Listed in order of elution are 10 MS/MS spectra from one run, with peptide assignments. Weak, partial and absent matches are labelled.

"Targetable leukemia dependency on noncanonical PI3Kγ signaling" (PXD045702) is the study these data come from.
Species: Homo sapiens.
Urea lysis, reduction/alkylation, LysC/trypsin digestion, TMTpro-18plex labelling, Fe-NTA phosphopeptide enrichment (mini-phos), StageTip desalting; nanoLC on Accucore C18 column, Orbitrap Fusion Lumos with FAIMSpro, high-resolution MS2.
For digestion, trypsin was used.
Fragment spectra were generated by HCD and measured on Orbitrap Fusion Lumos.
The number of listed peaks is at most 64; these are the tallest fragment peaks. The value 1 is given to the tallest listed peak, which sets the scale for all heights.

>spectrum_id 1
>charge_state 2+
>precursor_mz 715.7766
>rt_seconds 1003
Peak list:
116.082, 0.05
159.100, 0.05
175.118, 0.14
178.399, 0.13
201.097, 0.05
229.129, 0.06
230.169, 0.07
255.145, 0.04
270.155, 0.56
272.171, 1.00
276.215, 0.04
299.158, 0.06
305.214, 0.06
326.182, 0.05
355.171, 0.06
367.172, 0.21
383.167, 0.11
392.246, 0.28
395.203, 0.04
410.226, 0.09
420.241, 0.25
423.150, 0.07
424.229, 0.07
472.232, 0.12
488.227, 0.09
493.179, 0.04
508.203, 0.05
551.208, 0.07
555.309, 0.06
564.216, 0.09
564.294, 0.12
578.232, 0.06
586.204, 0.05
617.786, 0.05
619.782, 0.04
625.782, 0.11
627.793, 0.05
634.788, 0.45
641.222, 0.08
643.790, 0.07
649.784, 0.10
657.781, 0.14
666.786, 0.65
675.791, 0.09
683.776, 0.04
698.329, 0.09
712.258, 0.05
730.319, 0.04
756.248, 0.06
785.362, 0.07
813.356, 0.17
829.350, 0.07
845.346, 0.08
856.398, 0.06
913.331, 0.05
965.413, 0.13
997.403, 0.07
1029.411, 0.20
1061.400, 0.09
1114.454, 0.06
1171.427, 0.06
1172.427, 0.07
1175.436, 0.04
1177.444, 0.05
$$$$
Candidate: no confident match

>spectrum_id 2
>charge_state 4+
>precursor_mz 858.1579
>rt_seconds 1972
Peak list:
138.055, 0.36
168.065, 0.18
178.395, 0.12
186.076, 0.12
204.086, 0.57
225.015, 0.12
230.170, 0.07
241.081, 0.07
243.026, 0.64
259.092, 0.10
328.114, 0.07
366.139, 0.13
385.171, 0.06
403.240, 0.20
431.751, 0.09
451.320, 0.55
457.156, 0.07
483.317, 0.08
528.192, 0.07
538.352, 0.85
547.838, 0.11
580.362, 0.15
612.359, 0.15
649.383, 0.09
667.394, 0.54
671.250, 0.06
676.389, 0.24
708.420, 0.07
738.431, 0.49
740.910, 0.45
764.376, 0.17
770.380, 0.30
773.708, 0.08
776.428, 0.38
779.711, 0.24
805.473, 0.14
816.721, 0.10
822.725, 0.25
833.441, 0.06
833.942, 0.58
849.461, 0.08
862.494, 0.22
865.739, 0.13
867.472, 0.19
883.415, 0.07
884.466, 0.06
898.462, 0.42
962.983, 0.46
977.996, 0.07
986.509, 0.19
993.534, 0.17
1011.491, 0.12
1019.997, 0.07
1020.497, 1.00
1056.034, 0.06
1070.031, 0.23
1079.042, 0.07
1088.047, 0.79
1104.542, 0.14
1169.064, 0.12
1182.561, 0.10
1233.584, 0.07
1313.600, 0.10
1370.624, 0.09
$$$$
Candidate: unknown

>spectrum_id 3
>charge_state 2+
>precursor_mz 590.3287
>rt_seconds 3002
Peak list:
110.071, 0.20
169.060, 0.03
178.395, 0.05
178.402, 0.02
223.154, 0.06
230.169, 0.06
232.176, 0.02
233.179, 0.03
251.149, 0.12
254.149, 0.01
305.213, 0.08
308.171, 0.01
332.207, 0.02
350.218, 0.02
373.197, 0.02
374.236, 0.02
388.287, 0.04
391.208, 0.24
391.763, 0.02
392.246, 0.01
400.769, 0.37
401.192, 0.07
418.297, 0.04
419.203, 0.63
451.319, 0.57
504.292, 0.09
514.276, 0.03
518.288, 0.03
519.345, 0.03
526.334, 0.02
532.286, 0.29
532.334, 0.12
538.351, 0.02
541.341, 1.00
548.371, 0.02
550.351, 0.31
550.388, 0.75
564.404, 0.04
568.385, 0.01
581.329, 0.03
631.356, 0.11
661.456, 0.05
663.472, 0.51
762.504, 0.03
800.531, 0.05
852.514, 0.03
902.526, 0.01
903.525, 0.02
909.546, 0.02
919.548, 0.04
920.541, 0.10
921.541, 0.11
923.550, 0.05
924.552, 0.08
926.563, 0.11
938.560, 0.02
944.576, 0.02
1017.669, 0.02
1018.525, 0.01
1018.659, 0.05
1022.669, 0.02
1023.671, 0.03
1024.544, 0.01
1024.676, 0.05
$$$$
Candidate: [+42.0106]-S[+79.9663]GLHLVK[+304.2071] [0.65]
Matched peaks: 541.341 p-H3PO4++; 550.388 y2; 419.203 b4-H3PO4; 451.319 y1; 663.472 y3; 400.769 y4++; 532.286 b5-H3PO4; 110.071 H immonium; 251.149 int(LH); 631.356 b6-H3PO4; 305.213 cleaved tag; 223.154 int(LH-CO); 800.531 y4; 169.060 b2-H3PO4; 350.218 int(HLV); 308.171 int(GLH)

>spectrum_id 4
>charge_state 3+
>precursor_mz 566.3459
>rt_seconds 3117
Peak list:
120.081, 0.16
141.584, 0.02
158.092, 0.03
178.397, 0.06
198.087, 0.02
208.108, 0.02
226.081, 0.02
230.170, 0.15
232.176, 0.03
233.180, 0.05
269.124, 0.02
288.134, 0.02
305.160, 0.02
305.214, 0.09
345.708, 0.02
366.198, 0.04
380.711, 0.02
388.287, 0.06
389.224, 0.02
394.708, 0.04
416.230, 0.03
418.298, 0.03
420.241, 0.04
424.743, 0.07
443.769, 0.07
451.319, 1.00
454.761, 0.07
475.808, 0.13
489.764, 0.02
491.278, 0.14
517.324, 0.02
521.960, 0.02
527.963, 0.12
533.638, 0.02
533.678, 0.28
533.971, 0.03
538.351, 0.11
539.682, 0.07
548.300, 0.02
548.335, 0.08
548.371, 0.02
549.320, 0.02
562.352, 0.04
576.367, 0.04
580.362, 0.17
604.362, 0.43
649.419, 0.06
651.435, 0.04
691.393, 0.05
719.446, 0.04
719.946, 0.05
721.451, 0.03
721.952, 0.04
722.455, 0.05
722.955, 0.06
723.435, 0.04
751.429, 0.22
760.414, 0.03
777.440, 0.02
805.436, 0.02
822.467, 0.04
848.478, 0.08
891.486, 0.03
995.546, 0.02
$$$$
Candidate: [+304.2071]-DALMISLTPK[+304.2071] [0.60]
Matched peaks: 451.319 y1; 604.362 b3; 491.278 b2; 305.214 cleaved tag; 848.478 b5; 649.419 y3; 576.367 a3; 420.241 b1; 548.371 y2

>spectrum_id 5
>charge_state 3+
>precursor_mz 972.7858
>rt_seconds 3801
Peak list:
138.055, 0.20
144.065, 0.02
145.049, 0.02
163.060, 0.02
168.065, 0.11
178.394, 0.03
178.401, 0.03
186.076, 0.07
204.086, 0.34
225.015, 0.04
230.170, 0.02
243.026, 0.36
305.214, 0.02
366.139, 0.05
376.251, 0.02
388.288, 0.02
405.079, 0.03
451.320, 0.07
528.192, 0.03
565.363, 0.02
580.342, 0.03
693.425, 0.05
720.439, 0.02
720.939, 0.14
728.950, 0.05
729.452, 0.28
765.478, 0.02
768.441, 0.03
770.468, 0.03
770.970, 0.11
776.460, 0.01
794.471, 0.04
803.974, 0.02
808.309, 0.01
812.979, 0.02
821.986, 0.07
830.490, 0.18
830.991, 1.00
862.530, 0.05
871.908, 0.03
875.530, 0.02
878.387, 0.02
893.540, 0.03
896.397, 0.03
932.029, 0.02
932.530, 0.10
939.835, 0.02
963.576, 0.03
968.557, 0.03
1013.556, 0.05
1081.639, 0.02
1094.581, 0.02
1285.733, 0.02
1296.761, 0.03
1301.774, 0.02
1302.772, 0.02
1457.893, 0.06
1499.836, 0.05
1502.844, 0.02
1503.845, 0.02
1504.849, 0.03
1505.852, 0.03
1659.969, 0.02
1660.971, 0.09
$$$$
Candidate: no reliable match

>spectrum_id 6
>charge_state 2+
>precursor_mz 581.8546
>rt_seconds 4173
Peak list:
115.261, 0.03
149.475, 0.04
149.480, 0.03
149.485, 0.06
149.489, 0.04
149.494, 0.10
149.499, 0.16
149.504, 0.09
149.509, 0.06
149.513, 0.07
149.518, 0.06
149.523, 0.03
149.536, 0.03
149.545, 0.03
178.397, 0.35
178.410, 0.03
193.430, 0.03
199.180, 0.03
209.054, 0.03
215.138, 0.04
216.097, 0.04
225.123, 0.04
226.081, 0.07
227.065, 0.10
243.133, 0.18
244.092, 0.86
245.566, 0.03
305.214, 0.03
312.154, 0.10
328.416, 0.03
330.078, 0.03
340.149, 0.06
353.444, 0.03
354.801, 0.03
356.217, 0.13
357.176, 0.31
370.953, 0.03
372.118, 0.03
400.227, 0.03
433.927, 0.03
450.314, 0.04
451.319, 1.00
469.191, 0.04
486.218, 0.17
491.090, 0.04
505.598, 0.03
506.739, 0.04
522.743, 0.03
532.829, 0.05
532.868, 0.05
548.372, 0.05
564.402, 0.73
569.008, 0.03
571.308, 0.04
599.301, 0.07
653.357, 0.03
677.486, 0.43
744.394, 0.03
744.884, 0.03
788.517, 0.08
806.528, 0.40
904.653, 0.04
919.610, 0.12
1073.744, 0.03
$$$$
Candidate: [+42.0106]-ADSGLLLK[+304.2071] [0.35]
Matched peaks: 451.319 y1; 564.402 y2; 677.486 y3; 486.218 b5; 599.301 b6; 571.308 a6; 305.214 cleaved tag

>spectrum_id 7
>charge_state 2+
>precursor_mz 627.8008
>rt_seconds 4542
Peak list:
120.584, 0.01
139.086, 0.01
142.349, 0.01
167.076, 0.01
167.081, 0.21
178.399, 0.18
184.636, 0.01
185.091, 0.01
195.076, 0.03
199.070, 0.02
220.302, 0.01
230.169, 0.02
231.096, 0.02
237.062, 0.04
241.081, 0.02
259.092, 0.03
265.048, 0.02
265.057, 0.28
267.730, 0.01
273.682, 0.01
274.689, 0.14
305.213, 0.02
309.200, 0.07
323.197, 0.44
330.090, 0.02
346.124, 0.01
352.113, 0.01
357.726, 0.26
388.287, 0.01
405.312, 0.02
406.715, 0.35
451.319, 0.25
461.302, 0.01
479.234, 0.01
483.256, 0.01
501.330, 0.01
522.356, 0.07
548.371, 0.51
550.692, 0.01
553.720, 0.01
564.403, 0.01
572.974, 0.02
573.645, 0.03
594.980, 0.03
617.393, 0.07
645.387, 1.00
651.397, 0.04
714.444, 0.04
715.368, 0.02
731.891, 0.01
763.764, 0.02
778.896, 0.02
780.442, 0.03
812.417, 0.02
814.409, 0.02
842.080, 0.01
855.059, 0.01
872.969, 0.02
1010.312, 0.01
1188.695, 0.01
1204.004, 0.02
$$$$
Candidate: unassigned

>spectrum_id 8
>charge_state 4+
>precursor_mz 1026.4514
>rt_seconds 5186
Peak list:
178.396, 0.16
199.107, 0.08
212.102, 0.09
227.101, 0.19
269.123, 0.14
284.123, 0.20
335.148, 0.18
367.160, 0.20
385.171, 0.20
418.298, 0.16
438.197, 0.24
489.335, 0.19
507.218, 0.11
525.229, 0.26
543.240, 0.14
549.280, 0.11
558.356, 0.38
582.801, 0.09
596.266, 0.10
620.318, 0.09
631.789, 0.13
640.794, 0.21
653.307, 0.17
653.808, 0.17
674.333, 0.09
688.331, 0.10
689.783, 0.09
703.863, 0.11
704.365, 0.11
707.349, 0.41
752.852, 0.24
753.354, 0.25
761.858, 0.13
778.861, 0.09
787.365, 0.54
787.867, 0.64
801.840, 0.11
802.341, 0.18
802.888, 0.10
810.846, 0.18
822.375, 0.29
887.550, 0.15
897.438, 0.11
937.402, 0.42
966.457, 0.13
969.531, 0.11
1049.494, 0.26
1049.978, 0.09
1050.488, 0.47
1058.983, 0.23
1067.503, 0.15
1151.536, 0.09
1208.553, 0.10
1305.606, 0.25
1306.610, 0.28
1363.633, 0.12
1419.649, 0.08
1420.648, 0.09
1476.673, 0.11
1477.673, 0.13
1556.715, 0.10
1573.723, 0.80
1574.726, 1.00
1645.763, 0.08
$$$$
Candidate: unassigned

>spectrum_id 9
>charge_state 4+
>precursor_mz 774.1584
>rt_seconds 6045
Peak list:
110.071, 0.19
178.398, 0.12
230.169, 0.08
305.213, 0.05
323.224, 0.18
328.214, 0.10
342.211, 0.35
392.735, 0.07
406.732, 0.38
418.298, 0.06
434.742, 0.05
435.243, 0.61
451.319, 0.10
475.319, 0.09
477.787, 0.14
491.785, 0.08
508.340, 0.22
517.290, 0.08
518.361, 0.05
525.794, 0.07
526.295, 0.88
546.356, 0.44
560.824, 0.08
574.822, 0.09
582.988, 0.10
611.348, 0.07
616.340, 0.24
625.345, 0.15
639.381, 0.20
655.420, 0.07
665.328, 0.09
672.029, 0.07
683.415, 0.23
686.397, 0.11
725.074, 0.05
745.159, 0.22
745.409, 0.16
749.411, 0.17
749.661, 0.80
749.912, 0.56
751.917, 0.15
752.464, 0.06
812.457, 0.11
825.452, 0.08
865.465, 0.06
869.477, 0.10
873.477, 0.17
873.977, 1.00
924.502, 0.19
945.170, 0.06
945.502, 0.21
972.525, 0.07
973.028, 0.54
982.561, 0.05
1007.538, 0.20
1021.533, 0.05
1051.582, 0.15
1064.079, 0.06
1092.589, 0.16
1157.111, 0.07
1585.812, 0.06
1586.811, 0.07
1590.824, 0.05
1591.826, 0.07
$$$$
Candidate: unassigned

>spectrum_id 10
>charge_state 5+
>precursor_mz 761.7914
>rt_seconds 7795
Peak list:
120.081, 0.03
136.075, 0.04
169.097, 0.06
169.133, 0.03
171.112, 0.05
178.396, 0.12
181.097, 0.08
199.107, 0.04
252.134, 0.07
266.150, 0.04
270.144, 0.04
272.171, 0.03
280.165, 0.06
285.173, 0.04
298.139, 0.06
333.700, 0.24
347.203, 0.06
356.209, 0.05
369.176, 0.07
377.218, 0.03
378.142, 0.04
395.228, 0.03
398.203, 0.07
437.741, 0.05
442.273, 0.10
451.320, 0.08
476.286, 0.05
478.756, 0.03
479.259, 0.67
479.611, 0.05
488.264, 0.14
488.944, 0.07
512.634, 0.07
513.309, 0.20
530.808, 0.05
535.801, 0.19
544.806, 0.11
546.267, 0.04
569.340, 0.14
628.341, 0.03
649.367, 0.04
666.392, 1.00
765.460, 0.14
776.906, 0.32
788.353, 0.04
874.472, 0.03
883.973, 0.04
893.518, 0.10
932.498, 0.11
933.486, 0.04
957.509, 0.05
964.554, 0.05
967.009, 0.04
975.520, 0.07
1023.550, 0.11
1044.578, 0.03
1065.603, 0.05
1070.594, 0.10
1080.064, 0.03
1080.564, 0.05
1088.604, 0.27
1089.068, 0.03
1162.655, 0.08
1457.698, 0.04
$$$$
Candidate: unassigned